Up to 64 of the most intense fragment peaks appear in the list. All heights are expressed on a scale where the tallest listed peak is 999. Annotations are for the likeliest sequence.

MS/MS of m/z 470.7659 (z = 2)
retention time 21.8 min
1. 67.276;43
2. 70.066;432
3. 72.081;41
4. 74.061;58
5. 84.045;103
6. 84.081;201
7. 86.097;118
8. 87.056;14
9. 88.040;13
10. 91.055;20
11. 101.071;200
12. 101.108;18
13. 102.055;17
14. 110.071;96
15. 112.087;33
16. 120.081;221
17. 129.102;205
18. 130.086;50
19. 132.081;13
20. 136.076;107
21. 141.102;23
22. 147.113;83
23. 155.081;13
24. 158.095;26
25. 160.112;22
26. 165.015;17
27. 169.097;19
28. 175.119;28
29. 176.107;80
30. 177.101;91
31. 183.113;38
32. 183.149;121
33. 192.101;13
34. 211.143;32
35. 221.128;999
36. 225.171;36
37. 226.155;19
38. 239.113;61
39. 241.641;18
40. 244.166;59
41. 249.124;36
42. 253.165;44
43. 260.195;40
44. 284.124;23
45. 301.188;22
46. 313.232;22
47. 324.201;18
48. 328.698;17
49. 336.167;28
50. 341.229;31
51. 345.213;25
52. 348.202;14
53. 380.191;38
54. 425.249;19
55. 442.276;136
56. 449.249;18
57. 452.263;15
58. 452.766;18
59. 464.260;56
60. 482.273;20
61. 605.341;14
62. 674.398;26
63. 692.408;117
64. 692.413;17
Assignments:
  221.128 a2
  70.066 imm P
  120.081 imm F
  129.102 y1-H2O
  84.081 imm K-NH3
  183.149 internal PL-CO
  86.097 imm L/I
  692.408 y6
  110.071 imm H
  147.113 y1
  239.113 internal HT
  244.166 y2
  74.061 a1
  464.260 y4-H2O
  130.086 y1-NH3
  249.124 b2
  211.143 internal PL
  336.167 internal HTP
  674.398 y6-H2O
  345.213 y3
  482.273 y4
  226.155 y2-H2O
  449.249 internal PLHT
  101.108 imm K
  241.641 y4++
  348.202 internal PLH
Suggested sequence: TFPLHTPK (prob. 99%)
PTMs: none
Molecular formula: C45H69N11O11
Precursor mass error: -0.6 ppm
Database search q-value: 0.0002
Precursor neutral mass: 939.517 Da

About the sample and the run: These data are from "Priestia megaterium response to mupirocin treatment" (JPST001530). Sample: Priestia megaterium NBRC 15308 = ATCC 14581. Sample conditions: strain: NBRC 15308 (ATCC 14581). The peptides come from proteins digested with trypsin. MS/MS acquired on Q Exactive.